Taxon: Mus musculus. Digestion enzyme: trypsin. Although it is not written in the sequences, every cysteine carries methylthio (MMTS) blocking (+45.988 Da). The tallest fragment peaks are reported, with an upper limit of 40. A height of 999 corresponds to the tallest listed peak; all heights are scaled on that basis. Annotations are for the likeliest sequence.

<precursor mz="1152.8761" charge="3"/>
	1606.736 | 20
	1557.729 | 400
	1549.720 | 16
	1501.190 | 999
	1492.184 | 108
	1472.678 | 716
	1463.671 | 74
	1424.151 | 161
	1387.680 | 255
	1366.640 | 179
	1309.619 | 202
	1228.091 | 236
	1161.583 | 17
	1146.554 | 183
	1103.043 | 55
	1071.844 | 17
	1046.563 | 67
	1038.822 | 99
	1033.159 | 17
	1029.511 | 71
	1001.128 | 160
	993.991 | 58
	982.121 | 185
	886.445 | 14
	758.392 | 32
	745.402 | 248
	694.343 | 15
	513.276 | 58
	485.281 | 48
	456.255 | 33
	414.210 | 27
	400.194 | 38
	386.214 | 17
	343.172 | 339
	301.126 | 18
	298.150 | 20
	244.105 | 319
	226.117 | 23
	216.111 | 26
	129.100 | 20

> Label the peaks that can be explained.
| m/z | ion |
|---|---|
| 745.402 | y(7) |
| 1046.563 | y(10) |
| 1161.583 | y(11) |
| 1387.680 | y(13) |
| 694.343 | y(13)++ |
| 758.392 | y(14)++ |
| 886.445 | y(16)++ |
| 993.991 | y(18)++ |
| 1029.511 | y(19)++ |
| 1103.043 | y(20)++ |
| 1146.554 | y(21)++ |
| 1228.091 | y(22)++ |
| 1309.619 | y(23)++ |
| 1366.640 | y(24)++ |
| 1424.151 | y(25)++ |
| 1472.678 | y(26)++ |
| 1501.190 | y(27)++ |
| 1557.729 | y(28)++ |
| 1038.822 | y(28)+++ |
| 1071.844 | y(29)+++ |
| 244.105 | b(2) |
| 343.172 | b(3) |
| 456.255 | b(4) |
| 513.276 | b(5) |
| 129.100 | y(1)-H2O |
| 1463.671 | y(26)-H2O++ |
| 1492.184 | y(27)-H2O++ |
| 216.111 | a(2) |
| 485.281 | a(5) |

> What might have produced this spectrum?
GWVLGPN[Deamidated]NYYSFASQQQKPEDSTIPSTELAK 0.85; GWVLGPNN[Deamidated]YYSFASQQQKPEDSTIPSTELAK 0.10
The site of the modification is ambiguous.